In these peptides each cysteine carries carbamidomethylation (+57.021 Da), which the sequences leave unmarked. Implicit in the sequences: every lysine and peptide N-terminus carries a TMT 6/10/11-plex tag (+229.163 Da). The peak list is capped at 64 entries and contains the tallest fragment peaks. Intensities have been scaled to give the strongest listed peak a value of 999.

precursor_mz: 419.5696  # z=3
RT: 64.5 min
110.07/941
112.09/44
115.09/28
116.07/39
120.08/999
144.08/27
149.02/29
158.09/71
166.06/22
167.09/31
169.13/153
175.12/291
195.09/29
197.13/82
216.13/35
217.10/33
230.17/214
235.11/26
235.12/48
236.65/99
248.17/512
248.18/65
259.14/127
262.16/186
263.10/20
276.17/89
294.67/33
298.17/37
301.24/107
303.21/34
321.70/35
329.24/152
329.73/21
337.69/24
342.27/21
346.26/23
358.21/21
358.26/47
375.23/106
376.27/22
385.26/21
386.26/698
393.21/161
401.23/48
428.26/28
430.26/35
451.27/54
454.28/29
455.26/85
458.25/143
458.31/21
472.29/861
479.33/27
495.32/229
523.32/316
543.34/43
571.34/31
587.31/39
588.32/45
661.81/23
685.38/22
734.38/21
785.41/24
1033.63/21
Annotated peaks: y1 at 175.12, y2 at 276.17, y3 at 375.23, y4 at 472.29, y4++ at 236.65, y5 at 587.31, y6 at 734.38, b1 at 329.24, b2 at 386.26, b3 at 523.32, b3++ at 262.16, b5 at 785.41, b5++ at 393.21, y1-NH3 at 158.09, y2-NH3 at 259.14, y3-NH3 at 358.21, y4-H2O at 454.28, y4-NH3 at 455.26, a1 at 301.24, a2 at 358.26, a3 at 495.32, int GH-CO at 167.09, int PV-CO at 169.13, int GH at 195.09, int PV at 197.13, int FD-CO at 235.11, int FD at 263.10, int PVT at 298.17, imm H at 110.07, imm R-NH3 at 112.09, imm F at 120.08, cleaved tag at 230.17
Potential peptides:
1. VGHFDPVTR (99%)
Modifications: only the fixed ones
Formula: C54[13C]4H90N15[15N]O15
Calculated mass: 1255.6876 Da
Source protein: E3 ubiquitin-protein ligase CHIP (Stub1, Q9WUD1)
Organism: Mus musculus
Measured neutral mass: 1255.687 Da
Apparently also in the isolation window: NGGIPHYLR (3+), giving b2 at 401.23, y3 at 451.27, b3 at 458.25, b4 at 571.34, y4 at 588.32, y5 at 685.38

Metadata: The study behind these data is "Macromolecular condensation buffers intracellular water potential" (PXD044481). Sampled organism(s): Mus musculus. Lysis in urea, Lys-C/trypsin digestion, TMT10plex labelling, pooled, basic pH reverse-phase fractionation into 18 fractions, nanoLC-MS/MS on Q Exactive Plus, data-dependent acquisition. Conditions of this sample: material: primary lung fibroblasts; tmt channels: control, hypoosmotic, hyperosmotic, low temperature, high temperature (duplicates) mixed in one run. Enzyme used for proteolysis: trypsin. Tandem mass spectra were obtained by HCD.